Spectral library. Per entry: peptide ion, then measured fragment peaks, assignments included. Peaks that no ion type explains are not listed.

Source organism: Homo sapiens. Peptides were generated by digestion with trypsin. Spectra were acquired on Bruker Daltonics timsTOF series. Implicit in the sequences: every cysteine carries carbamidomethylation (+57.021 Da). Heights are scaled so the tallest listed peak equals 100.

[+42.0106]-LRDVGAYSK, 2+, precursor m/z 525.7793
  654.3512 100 b6
  817.4167 76 b7
  626.3622 34 a6
  789.4231 34 a7
  517.2737 34 parent-NH3++
  516.7749 18 parent-H2O++
  583.3185 17 b5
  739.3566 14 y7
  904.4410 14 b8
  886.4440 12 b8-H2O
  509.2724 10 b4-NH3
  636.3494 9 b6-H2O
  448.2378 8 y8++
  878.4350 7 y8-NH3
  566.2952 7 b5-NH3
  876.4566 6 a8
  234.1465 5 y2
  397.2064 4 y3
  427.2278 4 b3
Confidence: probable